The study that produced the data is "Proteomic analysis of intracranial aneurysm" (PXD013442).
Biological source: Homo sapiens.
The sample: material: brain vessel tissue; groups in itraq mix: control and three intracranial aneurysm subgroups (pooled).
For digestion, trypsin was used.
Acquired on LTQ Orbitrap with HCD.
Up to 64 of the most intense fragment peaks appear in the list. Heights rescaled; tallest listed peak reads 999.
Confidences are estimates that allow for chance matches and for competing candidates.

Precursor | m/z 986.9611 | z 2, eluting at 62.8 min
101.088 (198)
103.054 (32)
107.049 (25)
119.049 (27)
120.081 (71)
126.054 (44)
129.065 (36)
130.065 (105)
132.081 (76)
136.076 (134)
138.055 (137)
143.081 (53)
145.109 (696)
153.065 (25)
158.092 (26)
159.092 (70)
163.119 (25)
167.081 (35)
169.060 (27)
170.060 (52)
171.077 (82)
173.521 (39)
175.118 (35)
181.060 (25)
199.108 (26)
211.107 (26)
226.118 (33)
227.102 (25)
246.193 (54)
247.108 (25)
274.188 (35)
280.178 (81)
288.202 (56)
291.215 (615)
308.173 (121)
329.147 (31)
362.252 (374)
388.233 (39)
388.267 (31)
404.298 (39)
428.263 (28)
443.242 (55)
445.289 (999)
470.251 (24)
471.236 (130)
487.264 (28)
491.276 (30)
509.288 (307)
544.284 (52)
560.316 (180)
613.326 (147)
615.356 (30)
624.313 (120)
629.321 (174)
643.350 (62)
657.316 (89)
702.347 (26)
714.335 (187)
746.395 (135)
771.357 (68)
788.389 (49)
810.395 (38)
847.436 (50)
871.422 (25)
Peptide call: [+144.1021]-YYWGGQYTWDM[+15.9949]AK[+144.1021]
Confidence: 99%
Modified residues: an iTRAQ 4-plex tag on the N-terminus, oxidation on M11 and an iTRAQ 4-plex tag on K13
Theoretical neutral mass: 1971.9069 Da
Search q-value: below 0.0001
Source protein: Fibrinogen beta chain (FGB, P02675)
Species: Homo sapiens
Residues the ladder does not order: Q6-T8
Fragment matches:
imm Y	136.08
tag ion	145.11
imm W	159.09
y1-17	274.19
a1	280.18
y1	291.22
b1	308.17
y2	362.25
a2	443.24
y3-64	445.29
b2	471.24
y3-18	491.28
y3	509.29
y4-64	560.32
y4	624.31
a3	629.32
b3	657.32
b4	714.34
y5-64	746.40
b5	771.36
y5	810.40